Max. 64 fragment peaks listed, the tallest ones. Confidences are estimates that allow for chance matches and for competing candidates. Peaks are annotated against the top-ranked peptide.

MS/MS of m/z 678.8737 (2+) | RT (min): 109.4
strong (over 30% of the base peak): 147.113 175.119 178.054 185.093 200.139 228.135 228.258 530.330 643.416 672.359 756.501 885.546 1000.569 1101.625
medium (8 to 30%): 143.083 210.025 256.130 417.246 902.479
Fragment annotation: 175.119 (y1 +R), 417.246 (y3 +LE), 530.330 (y4 +L), 643.416 (y5 +I), 756.501 (y6 +L), 885.546 (y7 +E), 1000.569 (y8 +D), 1101.625 (y9 +T), 185.093 (b2 +[+42.0106]-AA), 256.130 (b3 +A), 228.135 (a3), 143.083 (AA internal)
Top candidate: [+42.0106]-AAATDELILLER (firm)
PTMs: acetylation on the N-terminus; Error: +2.4 ppm; Neutral mass: 1355.733 Da; Order not shown by the fragments: A1-A2, L10-E11

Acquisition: The sample was obtained from Temnothorax nylanderi. The proteins were cleaved with trypsin. Run on Q Exactive HF, fragmented with HCD.